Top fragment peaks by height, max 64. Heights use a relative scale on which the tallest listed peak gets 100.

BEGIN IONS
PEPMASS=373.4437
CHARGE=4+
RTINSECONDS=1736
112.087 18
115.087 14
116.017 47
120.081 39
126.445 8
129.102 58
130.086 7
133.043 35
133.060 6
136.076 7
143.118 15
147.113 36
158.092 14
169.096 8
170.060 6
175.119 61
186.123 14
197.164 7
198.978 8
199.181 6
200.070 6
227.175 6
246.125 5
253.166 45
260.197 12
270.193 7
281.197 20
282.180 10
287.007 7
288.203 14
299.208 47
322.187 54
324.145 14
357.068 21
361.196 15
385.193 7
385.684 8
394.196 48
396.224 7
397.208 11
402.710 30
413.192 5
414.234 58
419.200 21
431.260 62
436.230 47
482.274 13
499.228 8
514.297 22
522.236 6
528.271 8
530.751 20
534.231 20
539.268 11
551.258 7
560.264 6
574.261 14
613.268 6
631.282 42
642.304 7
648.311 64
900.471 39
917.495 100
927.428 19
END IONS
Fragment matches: 175.119: y1, 322.187: y2, 436.230: y3, 551.258: y4, 648.311: y5, 402.710: y6++, 917.495: y7, 539.268: y8++, 186.123: b2, 299.208: b3, 414.234: b4, 574.261: b5, 528.271: b9++, 158.092: y1-NH3, 419.200: y3-NH3, 534.231: y4-NH3, 631.282: y5-NH3, 394.196: y6-NH3++, 900.471: y7-NH3, 530.751: y8-NH3++, 169.096: b2-NH3, 281.197: b3-H2O, 282.180: b3-NH3, 396.224: b4-H2O, 397.208: b4-NH3, 270.193: int. LR, 482.274: int. LRPD, 112.087: R-NH3 immonium, 120.081: F immonium, 133.043: C(cam) immonium
Peptide matches:
- KGLDC(cam)LRPDNFR: high, 99%
Molecular formula: C63H103N21O19S
Error: -0.2 ppm
Matched intensity: 63%
Protein match: Uncharacterized protein (SMACR_12071, A0A8S8ZY69)
Observed mass: 1489.746 Da

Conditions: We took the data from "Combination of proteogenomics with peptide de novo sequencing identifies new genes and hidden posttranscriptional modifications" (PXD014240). The biological material was derived from Sordaria macrospora. Sample details: strain: R19027 (wild type); genotype: wild type; genome: PRJNA391581; material: mycelium; time: 7 days; medium: BMM liquid medium; method: trypsin digestion, pH 8. Proteins were cut into peptides with trypsin.